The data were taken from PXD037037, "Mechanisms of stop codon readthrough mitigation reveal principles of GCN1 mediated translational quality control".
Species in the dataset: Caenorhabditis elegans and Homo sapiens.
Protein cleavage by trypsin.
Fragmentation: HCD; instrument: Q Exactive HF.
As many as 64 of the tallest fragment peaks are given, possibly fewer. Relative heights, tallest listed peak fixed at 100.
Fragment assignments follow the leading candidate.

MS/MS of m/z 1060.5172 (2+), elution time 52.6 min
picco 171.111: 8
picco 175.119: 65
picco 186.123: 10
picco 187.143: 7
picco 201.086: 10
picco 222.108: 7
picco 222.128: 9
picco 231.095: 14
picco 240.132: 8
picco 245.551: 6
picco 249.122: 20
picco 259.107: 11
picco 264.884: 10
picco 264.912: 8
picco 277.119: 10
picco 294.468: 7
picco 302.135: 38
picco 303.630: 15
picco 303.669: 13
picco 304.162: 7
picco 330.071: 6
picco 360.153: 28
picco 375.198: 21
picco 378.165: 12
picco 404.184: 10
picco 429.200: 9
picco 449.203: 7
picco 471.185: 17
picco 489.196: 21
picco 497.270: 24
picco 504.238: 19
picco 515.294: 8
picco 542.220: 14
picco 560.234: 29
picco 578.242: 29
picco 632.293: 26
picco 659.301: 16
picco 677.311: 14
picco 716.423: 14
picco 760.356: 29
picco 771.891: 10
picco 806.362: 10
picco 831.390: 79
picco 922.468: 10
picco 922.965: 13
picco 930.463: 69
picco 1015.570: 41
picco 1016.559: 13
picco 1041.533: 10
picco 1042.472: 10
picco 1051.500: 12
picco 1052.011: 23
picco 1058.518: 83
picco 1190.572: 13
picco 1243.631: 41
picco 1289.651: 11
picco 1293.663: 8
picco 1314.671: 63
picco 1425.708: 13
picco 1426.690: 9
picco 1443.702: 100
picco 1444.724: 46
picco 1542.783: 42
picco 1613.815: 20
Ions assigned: 175.119 = y1, 304.162 = y2, 375.198 = y3, 504.238 = y4, 632.293 = y5, 760.356 = y6, 831.390 = y7, 930.463 = y8, 1058.518 = y9, 1243.631 = y10, 1314.671 = y11, 1443.702 = y12, 1542.783 = y13, 771.891 = y13++, 1613.815 = y14, 922.468 = y16++, 277.119 = b2, 378.165 = b3, 578.242 = b5, 677.311 = b6, 806.362 = b7, 1190.572 = b10, 1289.651 = b11, 1425.708 = y12-H2O, 1426.690 = y12-NH3, 259.107 = b2-H2O, 360.153 = b3-H2O, 489.196 = b4-H2O, 560.234 = b5-H2O, 659.301 = b6-H2O, 249.122 = a2, 1051.500 = precursor-H2O++, 1052.011 = precursor-NH3++, 171.111 = internal AV, 201.086 = internal EA, 231.095 = internal TE, 302.135 = internal TEA, 429.200 = internal EAVE, 449.203 = internal FTEA, 922.965 = y16++ 13C
Call: EFTEAVEAK[Carbamidomethyl]QVAQQEAER - very likely
Modifications: carbamidomethylation on K9
Formula: C89H142N26O34
Calculated monoisotopic mass: 2119.0182 Da
Explained intensity: 77%
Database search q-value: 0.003
From protein: Prohibitin 1 (PHB1, P35232)
Position in protein: 178-195
Species: Homo sapiens
Precursor neutral mass: 2119.020 Da